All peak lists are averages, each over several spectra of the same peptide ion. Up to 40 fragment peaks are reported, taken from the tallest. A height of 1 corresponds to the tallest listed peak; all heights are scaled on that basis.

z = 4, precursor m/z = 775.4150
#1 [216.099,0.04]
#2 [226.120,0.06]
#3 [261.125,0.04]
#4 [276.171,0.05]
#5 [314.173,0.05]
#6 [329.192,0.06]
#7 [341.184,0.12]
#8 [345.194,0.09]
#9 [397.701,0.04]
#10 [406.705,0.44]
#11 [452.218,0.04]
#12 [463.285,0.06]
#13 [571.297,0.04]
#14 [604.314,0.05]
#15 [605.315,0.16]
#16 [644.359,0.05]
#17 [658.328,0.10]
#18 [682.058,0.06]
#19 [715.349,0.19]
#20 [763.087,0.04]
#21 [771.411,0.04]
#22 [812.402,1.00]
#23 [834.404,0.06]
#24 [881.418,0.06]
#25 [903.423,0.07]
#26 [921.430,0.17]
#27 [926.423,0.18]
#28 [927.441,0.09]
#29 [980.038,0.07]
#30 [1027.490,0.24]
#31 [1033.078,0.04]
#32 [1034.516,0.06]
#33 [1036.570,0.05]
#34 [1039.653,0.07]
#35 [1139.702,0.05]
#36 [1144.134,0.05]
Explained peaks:
| m/z | ion |
|---|---|
| 216.099 | int. TN |
| 276.171 | int. FK |
| 329.192 | y3+ |
| 397.701 | y8-H2O++ |
| 406.705 | y8++ |
| 452.218 | b8-H2O++ |
| 571.297 | y5+ |
| 658.328 | y6+ |
| 715.349 | y7+ |
| 763.087 | b20+++ |
| 812.402 | y8+ |
| 834.404 | b7+ |
| 903.423 | b8-H2O+ |
| 921.430 | b8+ |
| 980.038 | b17++ |
| 1027.490 | y10+ |
| 1033.078 | y19++ |
| 1034.516 | b9+ |
| 1036.570 | b18++ |
| 1144.134 | b20++ |
Proposed sequence: VTFKEDNSLPVRKPSFLITNPGSNQGPR 90%
Calculated monoisotopic mass: 3097.6309 Da | Backbone bonds with an ion: 10 of 27 | Source protein: Alkyl hydroperoxide reductase subunit F (ahpF, P35340) | Position in protein: 50-77 | Species: Escherichia coli | Residues whose order the peaks leave open: V1-N7, P10-L17, T19-N20, N24-Q25, G26-R28

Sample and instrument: Origin (species): Escherichia coli. Ion dissociation was performed by HCD.